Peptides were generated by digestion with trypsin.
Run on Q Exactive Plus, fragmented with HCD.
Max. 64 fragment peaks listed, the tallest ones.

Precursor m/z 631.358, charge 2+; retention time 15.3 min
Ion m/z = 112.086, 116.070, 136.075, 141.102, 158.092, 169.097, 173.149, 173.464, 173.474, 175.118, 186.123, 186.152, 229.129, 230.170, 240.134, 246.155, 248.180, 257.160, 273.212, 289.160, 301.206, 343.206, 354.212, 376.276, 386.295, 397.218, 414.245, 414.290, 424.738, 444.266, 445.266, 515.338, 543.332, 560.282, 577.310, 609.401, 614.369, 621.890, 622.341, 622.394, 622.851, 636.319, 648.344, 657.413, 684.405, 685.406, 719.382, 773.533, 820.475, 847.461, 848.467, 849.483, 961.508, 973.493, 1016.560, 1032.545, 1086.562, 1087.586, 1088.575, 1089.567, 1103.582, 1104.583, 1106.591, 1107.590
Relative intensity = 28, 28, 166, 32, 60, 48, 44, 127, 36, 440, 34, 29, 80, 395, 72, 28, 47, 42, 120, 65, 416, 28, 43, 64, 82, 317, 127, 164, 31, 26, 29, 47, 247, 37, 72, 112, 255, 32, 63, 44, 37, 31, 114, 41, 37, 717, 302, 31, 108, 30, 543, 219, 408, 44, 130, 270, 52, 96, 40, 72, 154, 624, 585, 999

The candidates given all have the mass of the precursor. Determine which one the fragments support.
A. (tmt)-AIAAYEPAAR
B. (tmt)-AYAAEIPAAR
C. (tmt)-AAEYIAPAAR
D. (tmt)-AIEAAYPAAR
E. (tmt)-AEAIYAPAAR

Option D. Matched b and y ions by option: 9 for A, 8 for B, 8 for C, 16 for D and 10 for E.

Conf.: 0.99
Matched peaks: 112.086 immonium R-NH3; 136.075 immonium Y; 141.102 int PA-CO; 158.092 y1-NH3; 169.097 int PA; 175.118 y1; 229.129 y2-NH3; 230.170 cleaved tag; 240.134 int PAA; 246.155 y2; 273.212 a1; 289.160 y5²⁺; 301.206 b1; 386.295 a2; 397.218 y4-NH3; 414.245 y4; 414.290 b2; 515.338 a3; 543.332 b3; 560.282 y5-NH3; 577.310 y5; 614.369 b4; 648.344 y6; 657.413 a5; 685.406 b5; 719.382 y7; 820.475 a6; 848.467 b6; 961.508 y9; 1016.560 b8; 1087.586 b9